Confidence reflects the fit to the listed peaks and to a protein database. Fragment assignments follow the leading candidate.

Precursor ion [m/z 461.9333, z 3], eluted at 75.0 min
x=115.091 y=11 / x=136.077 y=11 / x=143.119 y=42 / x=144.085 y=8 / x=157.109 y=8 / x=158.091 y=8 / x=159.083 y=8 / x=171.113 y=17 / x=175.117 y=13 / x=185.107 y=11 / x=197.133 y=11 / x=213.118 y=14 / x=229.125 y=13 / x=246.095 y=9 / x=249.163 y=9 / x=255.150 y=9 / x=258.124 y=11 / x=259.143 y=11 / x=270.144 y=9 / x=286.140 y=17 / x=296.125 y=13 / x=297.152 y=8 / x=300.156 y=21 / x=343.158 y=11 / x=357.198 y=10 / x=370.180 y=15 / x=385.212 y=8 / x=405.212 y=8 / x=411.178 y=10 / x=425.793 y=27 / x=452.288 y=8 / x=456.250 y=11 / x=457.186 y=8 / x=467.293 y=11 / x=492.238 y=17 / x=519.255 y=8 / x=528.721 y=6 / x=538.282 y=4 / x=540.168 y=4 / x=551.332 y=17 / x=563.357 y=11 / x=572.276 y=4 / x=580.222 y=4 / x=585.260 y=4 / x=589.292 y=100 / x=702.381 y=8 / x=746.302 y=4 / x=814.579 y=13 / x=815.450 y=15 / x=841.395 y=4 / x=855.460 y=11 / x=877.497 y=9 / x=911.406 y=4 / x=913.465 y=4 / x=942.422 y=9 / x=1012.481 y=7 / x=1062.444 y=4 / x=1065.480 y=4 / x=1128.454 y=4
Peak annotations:
mz,ion
175.117,y(1) +R
405.212,y(3) +ET
492.238,y(4) +S
589.292,y(5) +P
702.381,y(6) +L
815.450,y(7) +I
171.113,b(2) +GL
157.109,y(1)-H2O
158.091,y(1)-NH3
259.143,y(2)-NH3
572.276,y(5)-NH3
143.119,a(2)
456.250,precursor-NH3^3+
286.140,DAV internal
300.156,IDA internal
Likeliest peptide: GLIDAVILPSETR (0.99)
Modifications: none; Theoretical neutral mass: 1382.7769 Da; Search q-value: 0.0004; Order not shown by the fragments: G1-L2, I3-V6, E11-T12

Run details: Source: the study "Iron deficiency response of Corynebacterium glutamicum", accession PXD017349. The sample analysed here came from Corynebacterium glutamicum ATCC 13032. Recorded for this sample: strain: ATCC 13032; genotype: wild type; material: cells; medium: glucose minimal medium; time: late exponential phase; treatment: regular iron; dose: 36 µM iron. The digestion used trypsin. Which instrument? TripleTOF 6600.